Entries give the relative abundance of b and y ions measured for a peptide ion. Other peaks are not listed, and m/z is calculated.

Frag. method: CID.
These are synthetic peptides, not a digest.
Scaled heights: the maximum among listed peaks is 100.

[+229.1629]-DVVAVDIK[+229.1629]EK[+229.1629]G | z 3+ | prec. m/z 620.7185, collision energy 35
peak 345.197 I=12 (b1+)
peak 433.297 I=8 (y2+)
peak 444.266 I=9 (b2+)
peak 460.302 I=4 (y4++)
peak 516.845 I=100 (y5++)
peak 543.334 I=11 (b3+)
peak 562.340 I=6 (y3+)
peak 574.358 I=7 (y6++)
peak 614.371 I=10 (b4+)
peak 649.908 I=8 (b8++)
peak 659.411 I=8 (y8++)
peak 708.945 I=14 (y9++)
peak 713.440 I=7 (b5+)
peak 714.429 I=13 (b9++)
peak 758.479 I=18 (y10++)
peak 828.466 I=50 (b6+)
peak 919.598 I=2 (y4+)
peak 941.551 I=1 (b7+)
peak 1032.682 I=1 (y5+)
peak 1147.709 I=2 (y6+)

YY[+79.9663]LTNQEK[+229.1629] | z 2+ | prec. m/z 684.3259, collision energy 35
peak 374.214 I=2 (y4++)
peak 376.276 I=94 (y1+)
peak 407.100 I=82 (b2+)
peak 424.737 I=2 (y5++)
peak 481.279 I=8 (y6++)
peak 505.318 I=99 (y2+)
peak 520.184 I=66 (b3+)
peak 621.232 I=66 (b4+)
peak 633.377 I=72 (y3+)
peak 735.275 I=34 (b5+)
peak 747.420 I=80 (y4+)
peak 848.468 I=93 (y5+)
peak 863.333 I=38 (b6+)
peak 961.552 I=100 (y6+)
peak 992.376 I=40 (b7+)

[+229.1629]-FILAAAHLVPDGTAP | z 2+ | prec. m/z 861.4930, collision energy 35
peak 345.177 I=1 (y4+)
peak 377.239 I=2 (b1+)
peak 477.292 I=7 (b7++)
peak 490.323 I=2 (b2+)
peak 533.834 I=20 (b8++)
peak 557.257 I=41 (y6+)
peak 560.293 I=1 (y12++)
peak 583.368 I=38 (b9++)
peak 603.407 I=3 (b3+)
peak 631.895 I=1 (b10++)
peak 656.325 I=7 (y7+)
peak 673.377 I=2 (y14++)
peak 674.444 I=3 (b4+)
peak 689.408 I=17 (b11++)
peak 717.919 I=6 (b12++)
peak 745.481 I=7 (b5+)
peak 768.443 I=13 (b13++)
peak 769.409 I=9 (y8+)
peak 803.961 I=86 (b14++)
peak 816.518 I=15 (b6+)
peak 906.468 I=2 (y9+)
peak 953.577 I=10 (b7+)
peak 1066.661 I=23 (b8+)
peak 1119.579 I=1 (y12+)
peak 1165.729 I=100 (b9+)
peak 1377.809 I=1 (b11+)

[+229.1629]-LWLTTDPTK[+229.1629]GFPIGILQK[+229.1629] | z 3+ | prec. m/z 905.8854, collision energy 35
peak 343.254 I=4 (b1+)
peak 376.276 I=3 (y1+)
peak 504.334 I=2 (y2+)
peak 529.334 I=3 (b2+)
peak 617.418 I=4 (y3+)
peak 642.418 I=3 (b3+)
peak 730.502 I=2 (y4+)
peak 743.465 I=3 (b4+)
peak 757.953 I=4 (b9++)
peak 780.008 I=3 (y10++)
peak 786.464 I=5 (b10++)
peak 787.524 I=6 (y5+)
peak 830.532 I=2 (y11++)
peak 844.513 I=3 (b5+)
peak 859.998 I=17 (b11++)
peak 879.058 I=100 (y12++)
peak 936.572 I=2 (y13++)
peak 959.540 I=39 (b6+)
peak 965.066 I=4 (b13++)
peak 993.577 I=3 (b14++)
peak 997.661 I=14 (y7+)
peak 1037.619 I=3 (y15++)
peak 1050.119 I=4 (b15++)
peak 1094.161 I=5 (y16++)
peak 1106.661 I=2 (b16++)
peak 1144.729 I=2 (y8+)
peak 1170.690 I=2 (b17++)
peak 1187.201 I=8 (y17++)
peak 1201.751 I=3 (y9+)

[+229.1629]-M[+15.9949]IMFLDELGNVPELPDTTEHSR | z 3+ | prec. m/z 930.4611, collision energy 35
peak 377.206 I=2 (b1+)
peak 399.210 I=3 (y3+)
peak 471.717 I=5 (y8++)
peak 490.290 I=4 (b2+)
peak 528.253 I=10 (y4+)
peak 621.330 I=9 (b3+)
peak 629.300 I=2 (y5+)
peak 641.307 I=41 (y11++)
peak 690.841 I=8 (y12++)
peak 730.348 I=12 (y6+)
peak 747.863 I=6 (y13++)
peak 768.399 I=13 (b4+)
peak 776.374 I=8 (y14++)
peak 832.916 I=5 (y15++)
peak 845.375 I=5 (y7+)
peak 881.483 I=18 (b5+)
peak 897.437 I=11 (y16++)
peak 942.428 I=43 (y8+)
peak 954.950 I=1 (y17++)
peak 996.510 I=13 (b6+)
peak 1055.512 I=9 (y9+)
peak 1085.027 I=1 (y19++)
peak 1125.552 I=17 (b7+)
peak 1150.547 I=2 (y20++)
peak 1184.554 I=3 (y10+)
peak 1238.636 I=5 (b8+)
peak 1264.616 I=6 (b20++)
peak 1281.607 I=100 (y11+)
peak 1295.658 I=4 (b9+)
peak 1308.132 I=7 (b21++)
peak 1380.675 I=3 (y12+)
peak 1409.701 I=6 (b10+)
peak 1494.718 I=1 (y13+)
peak 1508.769 I=29 (b11+)
peak 1551.740 I=1 (y14+)
peak 1734.864 I=1 (b13+)

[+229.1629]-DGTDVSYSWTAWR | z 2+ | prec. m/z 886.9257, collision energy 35
peak 345.197 I=20 (b1+)
peak 361.198 I=6 (y2+)
peak 402.219 I=5 (b2+)
peak 432.235 I=6 (y3+)
peak 485.233 I=3 (y7++)
peak 503.266 I=7 (b3+)
peak 528.749 I=5 (y8++)
peak 533.283 I=6 (y4+)
peak 618.293 I=100 (b4+)
peak 635.796 I=3 (y10++)
peak 686.320 I=6 (y11++)
peak 717.362 I=26 (b5+)
peak 719.362 I=8 (y5+)
peak 804.394 I=15 (b6+)
peak 806.394 I=19 (y6+)
peak 967.457 I=18 (b7+)
peak 969.458 I=17 (y7+)
peak 1054.489 I=11 (b8+)
peak 1056.490 I=28 (y8+)
peak 1155.558 I=88 (y9+)
peak 1240.568 I=7 (b9+)
peak 1270.585 I=6 (y10+)
peak 1341.616 I=6 (b10+)
peak 1371.633 I=3 (y11+)
peak 1412.653 I=15 (b11+)
peak 1428.654 I=25 (y12+)
peak 1598.732 I=9 (b12+)

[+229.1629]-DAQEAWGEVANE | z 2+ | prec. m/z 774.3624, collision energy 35
peak 262.103 I=8 (y2+)
peak 333.140 I=11 (y3+)
peak 345.197 I=36 (b1+)
peak 416.234 I=5 (b2+)
peak 432.209 I=17 (y4+)
peak 544.293 I=11 (b3+)
peak 561.251 I=4 (y5+)
peak 618.273 I=37 (y6+)
peak 673.335 I=21 (b4+)
peak 744.373 I=74 (b5+)
peak 804.352 I=26 (y7+)
peak 875.389 I=11 (y8+)
peak 930.452 I=100 (b6+)
peak 987.473 I=12 (b7+)
peak 1004.432 I=7 (y9+)
peak 1116.516 I=71 (b8+)
peak 1132.491 I=4 (y10+)
peak 1203.528 I=12 (y11+)
peak 1215.584 I=62 (b9+)
peak 1286.621 I=40 (b10+)

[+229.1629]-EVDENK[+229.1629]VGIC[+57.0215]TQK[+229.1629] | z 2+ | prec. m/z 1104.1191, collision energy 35
peak 359.213 I=7 (b1+)
peak 376.276 I=15 (y1+)
peak 458.281 I=9 (b2+)
peak 504.334 I=7 (y2+)
peak 573.308 I=40 (b3+)
peak 587.329 I=2 (b6++)
peak 605.382 I=9 (y3+)
peak 636.864 I=1 (b7++)
peak 665.374 I=2 (b8++)
peak 696.426 I=6 (y8++)
peak 702.351 I=12 (b4+)
peak 753.447 I=19 (y9++)
peak 765.413 I=41 (y4+)
peak 801.932 I=3 (b10++)
peak 816.394 I=8 (b5+)
peak 817.969 I=100 (y10++)
peak 852.456 I=5 (b11++)
peak 875.482 I=13 (y11++)
peak 878.497 I=16 (y5+)
peak 916.485 I=21 (b12++)
peak 925.016 I=45 (y12++)
peak 935.518 I=81 (y6+)
peak 1034.587 I=35 (y7+)
peak 1173.652 I=36 (b6+)
peak 1272.720 I=39 (b7+)
peak 1329.741 I=16 (b8+)
peak 1391.844 I=10 (y8+)
peak 1442.826 I=23 (b9+)
peak 1505.887 I=16 (y9+)
peak 1602.856 I=4 (b10+)
peak 1634.930 I=28 (y10+)
peak 1703.904 I=4 (b11+)
peak 1749.957 I=10 (y11+)
peak 1831.962 I=7 (b12+)
peak 1849.025 I=6 (y12+)

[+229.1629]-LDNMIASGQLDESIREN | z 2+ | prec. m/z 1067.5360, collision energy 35
peak 343.254 I=6 (b1+)
peak 418.204 I=9 (y3+)
peak 458.281 I=50 (b2+)
peak 531.289 I=16 (y4+)
peak 552.270 I=1 (y9++)
peak 572.324 I=17 (b3+)
peak 618.321 I=12 (y5+)
peak 624.297 I=3 (y11++)
peak 659.815 I=3 (y12++)
peak 703.365 I=36 (b4+)
peak 716.357 I=2 (y13++)
peak 747.363 I=45 (y6+)
peak 781.878 I=4 (y14++)
peak 816.449 I=48 (b5+)
peak 838.899 I=12 (y15++)
peak 862.390 I=7 (y7+)
peak 887.486 I=45 (b6+)
peak 896.413 I=21 (y16++)
peak 936.988 I=37 (b15++)
peak 974.518 I=21 (b7+)
peak 975.474 I=16 (y8+)
peak 1001.509 I=100 (b16++)
peak 1031.539 I=27 (b8+)
peak 1103.533 I=4 (y9+)
peak 1159.598 I=16 (b9+)
peak 1160.554 I=20 (y10+)
peak 1247.586 I=17 (y11+)
peak 1272.682 I=9 (b10+)
peak 1318.623 I=20 (y12+)
peak 1387.709 I=63 (b11+)
peak 1431.707 I=10 (y13+)
peak 1516.751 I=14 (b12+)
peak 1562.748 I=4 (y14+)
peak 1603.783 I=1 (b13+)
peak 1676.791 I=21 (y15+)
peak 1716.868 I=3 (b14+)
peak 1791.818 I=5 (y16+)

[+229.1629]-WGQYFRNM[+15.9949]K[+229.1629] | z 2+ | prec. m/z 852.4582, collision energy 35
peak 376.276 I=53 (y1+)
peak 416.250 I=68 (b1+)
peak 470.765 I=9 (y5++)
peak 473.271 I=27 (b2+)
peak 523.311 I=52 (y2+)
peak 534.285 I=23 (b6++)
peak 552.297 I=4 (y6++)
peak 591.306 I=12 (b7++)
peak 601.330 I=41 (b3+)
peak 616.326 I=24 (y7++)
peak 637.354 I=48 (y3+)
peak 644.837 I=25 (y8++)
peak 664.824 I=68 (b8++)
peak 764.393 I=51 (b4+)
peak 793.455 I=59 (y4+)
peak 911.461 I=41 (b5+)
peak 940.524 I=27 (y5+)
peak 1067.562 I=33 (b6+)
peak 1103.587 I=51 (y6+)
peak 1181.605 I=33 (b7+)
peak 1231.646 I=24 (y7+)
peak 1288.667 I=100 (y8+)
peak 1328.641 I=32 (b8+)

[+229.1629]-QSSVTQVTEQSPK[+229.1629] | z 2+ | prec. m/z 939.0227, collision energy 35
peak 358.229 I=20 (b1+)
peak 376.276 I=26 (y1+)
peak 445.261 I=12 (b2+)
peak 473.328 I=100 (y2+)
peak 532.293 I=25 (b3+)
peak 560.361 I=32 (y3+)
peak 631.361 I=37 (b4+)
peak 673.380 I=2 (y10++)
peak 688.419 I=39 (y4+)
peak 732.409 I=21 (b5+)
peak 817.462 I=21 (y5+)
peak 860.468 I=56 (b6+)
peak 918.509 I=66 (y6+)
peak 959.536 I=53 (b7+)
peak 1017.578 I=36 (y7+)
peak 1060.584 I=22 (b8+)
peak 1145.636 I=21 (y8+)
peak 1189.626 I=38 (b9+)
peak 1246.684 I=55 (y9+)
peak 1317.685 I=55 (b10+)
peak 1345.752 I=14 (y10+)
peak 1404.717 I=60 (b11+)
peak 1432.785 I=15 (y11+)
peak 1501.770 I=4 (b12+)
peak 1519.817 I=28 (y12+)

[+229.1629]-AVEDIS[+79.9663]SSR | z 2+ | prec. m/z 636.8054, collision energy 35
peak 262.151 I=3 (y2+)
peak 301.207 I=5 (b1+)
peak 349.183 I=17 (y3+)
peak 400.276 I=5 (b2+)
peak 516.181 I=2 (y4+)
peak 529.318 I=12 (b3+)
peak 629.265 I=4 (y5+)
peak 644.345 I=100 (b4+)
peak 744.292 I=3 (y6+)
peak 757.429 I=6 (b5+)
peak 873.335 I=1 (y7+)
peak 972.403 I=1 (y8+)
peak 1098.492 I=3 (b8+)